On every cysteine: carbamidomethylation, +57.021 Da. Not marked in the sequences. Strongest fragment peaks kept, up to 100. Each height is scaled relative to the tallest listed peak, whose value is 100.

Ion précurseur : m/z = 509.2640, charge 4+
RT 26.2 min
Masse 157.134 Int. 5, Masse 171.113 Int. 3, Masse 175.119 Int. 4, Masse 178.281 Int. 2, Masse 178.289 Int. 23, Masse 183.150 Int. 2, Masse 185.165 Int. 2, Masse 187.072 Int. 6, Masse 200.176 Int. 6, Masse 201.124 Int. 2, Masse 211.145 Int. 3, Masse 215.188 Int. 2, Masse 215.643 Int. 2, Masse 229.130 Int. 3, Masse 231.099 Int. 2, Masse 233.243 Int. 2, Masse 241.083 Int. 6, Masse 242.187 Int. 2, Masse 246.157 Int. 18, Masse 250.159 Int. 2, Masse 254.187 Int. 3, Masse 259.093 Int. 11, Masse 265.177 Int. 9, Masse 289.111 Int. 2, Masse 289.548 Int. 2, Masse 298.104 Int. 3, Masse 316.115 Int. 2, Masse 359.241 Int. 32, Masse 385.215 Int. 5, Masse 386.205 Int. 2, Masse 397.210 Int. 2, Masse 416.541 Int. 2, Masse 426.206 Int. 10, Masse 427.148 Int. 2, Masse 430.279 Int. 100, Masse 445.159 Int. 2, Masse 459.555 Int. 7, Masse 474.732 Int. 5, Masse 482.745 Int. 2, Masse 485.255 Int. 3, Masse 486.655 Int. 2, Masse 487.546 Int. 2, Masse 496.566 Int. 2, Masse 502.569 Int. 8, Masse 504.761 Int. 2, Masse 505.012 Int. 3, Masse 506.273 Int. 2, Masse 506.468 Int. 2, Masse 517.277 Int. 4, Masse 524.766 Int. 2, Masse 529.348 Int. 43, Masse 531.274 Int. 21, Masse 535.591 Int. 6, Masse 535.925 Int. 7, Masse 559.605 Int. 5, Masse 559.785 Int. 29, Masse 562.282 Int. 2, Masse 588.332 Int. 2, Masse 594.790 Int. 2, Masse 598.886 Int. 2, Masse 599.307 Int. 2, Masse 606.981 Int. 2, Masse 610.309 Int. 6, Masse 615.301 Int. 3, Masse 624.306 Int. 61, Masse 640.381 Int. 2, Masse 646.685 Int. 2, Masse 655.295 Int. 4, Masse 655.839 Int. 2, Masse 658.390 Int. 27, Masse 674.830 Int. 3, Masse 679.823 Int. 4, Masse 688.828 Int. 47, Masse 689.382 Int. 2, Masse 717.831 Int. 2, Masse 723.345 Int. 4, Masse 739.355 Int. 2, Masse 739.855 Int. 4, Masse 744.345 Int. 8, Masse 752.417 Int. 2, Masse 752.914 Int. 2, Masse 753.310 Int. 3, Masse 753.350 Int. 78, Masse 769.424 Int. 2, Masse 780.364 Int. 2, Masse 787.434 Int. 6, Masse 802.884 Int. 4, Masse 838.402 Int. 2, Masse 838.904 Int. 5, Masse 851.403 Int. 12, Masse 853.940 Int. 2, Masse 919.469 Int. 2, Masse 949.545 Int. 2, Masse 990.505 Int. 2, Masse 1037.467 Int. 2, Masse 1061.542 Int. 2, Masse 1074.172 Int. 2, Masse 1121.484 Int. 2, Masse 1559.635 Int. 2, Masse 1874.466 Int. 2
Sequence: AGKEEAHGAPLGEEEVALAR
Assignment confidence: secure
Modified residues: none; Calculated mass: 2033.0178 Da; Error: +4.5 ppm; Intensity explained: 81%; Bonds covered: 14 of 19; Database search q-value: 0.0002; Source protein: Transketolase 2 (tktB, P33570); Residues: 254-273; Residues whose order the peaks leave open: A1-E4, E5-H7
Peak annotations: y1 175.119, y2 246.157, y3 359.241, y4 430.279, y4^2 215.643, y5 529.348, y5^2 265.177, y6 658.390, y7 787.434, b4 386.205, b7 723.345, b8 780.364, b9 851.403, b9^2 426.206, b10^2 474.732, b11 1061.542, b11^2 531.274, b12^2 559.785, b13^2 624.306, b13^3 416.541, b14^2 688.828, b14^3 459.555, b15^2 753.350, b15^3 502.569, b16^2 802.884, b16^3 535.591, b17^2 838.402, y2-NH3 229.130, y6-H2O 640.381, y7-H2O 769.424, y7-H2O^2 385.215, b13-H2O^2 615.301, b14-H2O^2 679.823, b15-H2O^2 744.345, prec-H2O^4 504.761, prec-NH3^4 505.012, internal-LG 171.113, internal-PL-CO 183.150, internal-GE 187.072, internal-PL 211.145, internal-EE-CO 231.099, internal-EE-H2O 241.083, internal-EE 259.093, internal-GEE-H2O 298.104, internal-GEE 316.115, internal-PLGE 397.210, internal-GEEE 445.159, internal-PLGEEE 655.295, b16^3+i 535.925

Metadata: Derived from Escherichia coli. The peptides result from digestion with trypsin. Instrument: Orbitrap Fusion Lumos (fragmentation by HCD).